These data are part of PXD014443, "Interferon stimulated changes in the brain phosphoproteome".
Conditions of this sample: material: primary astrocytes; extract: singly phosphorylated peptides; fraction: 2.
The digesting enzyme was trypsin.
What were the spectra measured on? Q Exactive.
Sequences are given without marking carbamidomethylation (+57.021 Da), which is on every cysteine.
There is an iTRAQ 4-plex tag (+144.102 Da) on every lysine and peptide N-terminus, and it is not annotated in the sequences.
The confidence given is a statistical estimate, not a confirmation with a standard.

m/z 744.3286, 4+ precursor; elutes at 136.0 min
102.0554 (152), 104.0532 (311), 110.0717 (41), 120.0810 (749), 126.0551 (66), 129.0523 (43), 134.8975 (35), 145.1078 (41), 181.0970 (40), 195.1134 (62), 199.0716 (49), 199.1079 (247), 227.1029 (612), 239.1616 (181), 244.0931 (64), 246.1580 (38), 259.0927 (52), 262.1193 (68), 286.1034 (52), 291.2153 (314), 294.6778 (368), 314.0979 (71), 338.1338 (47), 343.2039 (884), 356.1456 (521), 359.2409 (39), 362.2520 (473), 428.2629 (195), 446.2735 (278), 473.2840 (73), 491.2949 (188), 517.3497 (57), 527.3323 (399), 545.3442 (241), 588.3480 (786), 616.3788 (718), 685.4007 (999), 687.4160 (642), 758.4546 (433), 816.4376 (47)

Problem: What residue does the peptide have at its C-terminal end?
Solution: Lysine, K.

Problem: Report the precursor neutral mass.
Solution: First m/z − 1.00728, then × 4: 2973.285 Da.

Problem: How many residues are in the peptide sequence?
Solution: 24 residues.

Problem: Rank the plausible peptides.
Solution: TLSVAAAFNEDEDS[Phospho]EPEEMPPEAK
Estimated probability: 90%

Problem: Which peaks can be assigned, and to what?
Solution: Imm-E = 102.06, Imm-M = 104.05, Imm-F = 120.08, tag ion = 145.11, int(PP) = 195.11, int(EP-CO) = 199.11, int(EP) = 227.10, int(NE) = 244.09, b1 = 246.16, int(EE) = 259.09, int(FN) = 262.12, y1 = 291.22, y4²⁺ = 294.68, int(EPE-H2O) = 338.13, y5²⁺ = 343.20, int(EPE) = 356.15, b2 = 359.24, y2 = 362.25, b3-H2O = 428.26, b3 = 446.27, y3-H2O = 473.28, y3 = 491.29, a4 = 517.35, b4-H2O = 527.33, b4 = 545.34, y4 = 588.35, b5 = 616.38, y5 = 685.40, b6 = 687.42, b7 = 758.45, y6 = 816.44